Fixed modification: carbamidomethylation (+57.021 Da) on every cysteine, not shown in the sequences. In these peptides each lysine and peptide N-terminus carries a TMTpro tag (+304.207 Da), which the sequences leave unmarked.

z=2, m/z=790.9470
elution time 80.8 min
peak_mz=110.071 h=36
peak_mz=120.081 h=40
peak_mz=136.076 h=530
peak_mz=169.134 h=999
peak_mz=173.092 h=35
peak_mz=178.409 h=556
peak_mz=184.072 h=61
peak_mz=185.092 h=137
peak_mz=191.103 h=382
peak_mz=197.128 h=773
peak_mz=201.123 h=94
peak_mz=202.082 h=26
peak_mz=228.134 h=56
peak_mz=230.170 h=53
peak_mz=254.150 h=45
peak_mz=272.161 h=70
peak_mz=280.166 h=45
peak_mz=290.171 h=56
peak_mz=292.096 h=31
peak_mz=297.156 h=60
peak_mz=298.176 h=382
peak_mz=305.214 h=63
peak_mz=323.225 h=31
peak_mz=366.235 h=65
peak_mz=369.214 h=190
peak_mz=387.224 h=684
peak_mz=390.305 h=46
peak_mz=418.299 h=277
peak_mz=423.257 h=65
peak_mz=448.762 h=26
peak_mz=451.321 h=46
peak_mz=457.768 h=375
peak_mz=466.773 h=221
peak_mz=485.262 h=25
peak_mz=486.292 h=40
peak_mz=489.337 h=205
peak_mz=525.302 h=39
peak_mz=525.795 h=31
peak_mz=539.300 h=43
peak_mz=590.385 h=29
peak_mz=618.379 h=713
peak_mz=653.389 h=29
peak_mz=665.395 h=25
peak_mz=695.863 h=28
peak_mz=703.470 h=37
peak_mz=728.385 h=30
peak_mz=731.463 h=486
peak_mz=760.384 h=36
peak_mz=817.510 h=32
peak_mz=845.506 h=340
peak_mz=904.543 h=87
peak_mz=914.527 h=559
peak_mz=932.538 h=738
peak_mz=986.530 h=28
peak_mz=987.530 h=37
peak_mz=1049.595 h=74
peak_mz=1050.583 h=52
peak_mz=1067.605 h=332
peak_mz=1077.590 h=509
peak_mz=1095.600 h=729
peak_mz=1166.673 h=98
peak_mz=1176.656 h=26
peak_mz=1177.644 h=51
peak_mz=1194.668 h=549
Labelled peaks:
191.103	y2 +TA
290.171	y3 +V
387.224	y4 +P
486.292	y5 +V
418.299	b1 +L
489.337	b2 +A
618.379	b3 +E
731.463	b4 +L
845.506	b5 +N
932.538	b6 +S
1095.600	b7 +Y
1194.668	b8 +V
173.092	y2-H2O
272.161	y3-H2O
369.214	y4-H2O
914.527	b6-H2O
1077.590	b7-H2O
1176.656	b8-H2O
1177.644	b8-NH3
390.305	a1
590.385	a3
703.470	a4
817.510	a5
904.543	a6
1067.605	a7
1166.673	a8
169.134	VP-CO internal
184.072	NS-H2O internal
197.128	VP internal
201.123	VT internal
202.082	NS internal
228.134	LN internal
280.166	PVT-H2O internal
298.176	PVT internal
136.076	immonium Y
305.214	tag ion
Plausible peptides:
#1 LAELNSYVPVTA (near certain)
Theoretical neutral mass: 1579.8782 Da
Bonds covered: 10 of 11
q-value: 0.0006
Protein match: Ubiquitin-like modifier-activating enzyme 1 (UBA1, P22314)
Protein positions: 135-146
Protein's organism: Homo sapiens
Specificity: one end was not made by the enzyme
Residues whose order the peaks leave open: T11-A12

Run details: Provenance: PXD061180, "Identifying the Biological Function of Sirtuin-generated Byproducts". This sample is of Homo sapiens origin. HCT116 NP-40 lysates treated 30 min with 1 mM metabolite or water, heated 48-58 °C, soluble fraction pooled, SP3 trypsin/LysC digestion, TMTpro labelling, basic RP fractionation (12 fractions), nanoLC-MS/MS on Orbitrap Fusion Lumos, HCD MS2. The sample: strain: HCT116; material: cell lysate; extract: soluble fraction after 48-58 °C heat gradient; multiplexed treatments: water control, O-acetyl-ADP-ribose, ADP-ribose, nicotinamide, NAD, AMP (1 mM each). Proteolysis was carried out with trypsin. The measurements used Orbitrap Fusion Lumos as the mass spectrometer and HCD for fragmentation.